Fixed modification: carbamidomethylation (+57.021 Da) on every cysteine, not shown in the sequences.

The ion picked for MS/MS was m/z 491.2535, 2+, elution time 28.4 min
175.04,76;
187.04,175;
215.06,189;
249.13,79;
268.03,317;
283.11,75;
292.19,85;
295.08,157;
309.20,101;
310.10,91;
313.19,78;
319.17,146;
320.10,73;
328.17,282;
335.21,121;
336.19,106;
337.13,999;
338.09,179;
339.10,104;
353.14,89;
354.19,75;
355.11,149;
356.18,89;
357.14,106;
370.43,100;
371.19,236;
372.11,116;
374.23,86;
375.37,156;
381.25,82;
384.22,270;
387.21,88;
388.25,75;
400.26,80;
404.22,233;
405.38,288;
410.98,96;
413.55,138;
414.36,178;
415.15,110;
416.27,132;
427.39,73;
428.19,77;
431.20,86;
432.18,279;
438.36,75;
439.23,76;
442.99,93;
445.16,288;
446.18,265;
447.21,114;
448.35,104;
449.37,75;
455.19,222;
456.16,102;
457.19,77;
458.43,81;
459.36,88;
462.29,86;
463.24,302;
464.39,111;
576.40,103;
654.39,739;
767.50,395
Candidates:
  DVIYSQTR (90%)
Mods: none | Calculated mass: 980.4927 Da | Precursor mass error: -0.3 ppm | Matched intensity: 27% | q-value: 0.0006 | From protein: Cilia- and flagella-associated protein 52 (TCDM_07459, V5BIZ5) | Residues: 503-510 | Order taken from the database: D1-V2, Y4-S5, Q6-T7
Ion assignments: 175.04 (y1); 187.04 (a2); 215.06 (b2); 328.17 (b3); 384.22 (y6 2+); 387.21 (y3-NH3); 404.22 (y3); 463.24 (a4); 654.39 (y5); 767.50 (y6)

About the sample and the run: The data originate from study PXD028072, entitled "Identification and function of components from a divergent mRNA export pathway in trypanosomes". Species sampled: Trypanosoma cruzi Dm28c. The sample: strain: Dm28c; treatment: pull-down bait TceIF4AIII. The sample was digested using trypsin. MS instrument: LTQ Orbitrap XL ETD. The fragment scans are low resolution (about ±0.5 m/z).